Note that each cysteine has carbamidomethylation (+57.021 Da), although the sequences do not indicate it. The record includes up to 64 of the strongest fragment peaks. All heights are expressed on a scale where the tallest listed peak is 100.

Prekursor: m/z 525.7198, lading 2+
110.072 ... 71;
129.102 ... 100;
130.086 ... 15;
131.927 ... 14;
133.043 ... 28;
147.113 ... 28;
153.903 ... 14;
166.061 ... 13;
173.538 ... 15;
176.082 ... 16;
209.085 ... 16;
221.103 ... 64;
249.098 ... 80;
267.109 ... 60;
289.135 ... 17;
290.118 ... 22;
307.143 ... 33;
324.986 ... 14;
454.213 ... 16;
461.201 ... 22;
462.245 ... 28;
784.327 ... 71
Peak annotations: 147.113 y1, 307.143 y2, 454.213 y3, 784.327 y6, 461.201 y7^2, 267.109 b2, 129.102 y1-H2O, 130.086 y1-NH3, 289.135 y2-H2O, 290.118 y2-NH3, 249.098 b2-H2O, 110.072 imm. H, 133.043 imm. C(cam)
Suggested sequence: EHSENFCK
How sure: 0.99
Modifications: only the fixed ones | Elemental formula: C43H63N13O16S | Theoretical neutral mass: 1049.4236 Da | Intensity explained: 74% | Taxon: Homo sapiens

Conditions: This one is from Homo sapiens. Conditions of this sample: run type: fraction series; material: kidney cortex biopsy, pooled; fraction: gel slice 05. Proteins were cut into peptides with trypsin. Spectrometer: Q Exactive HF.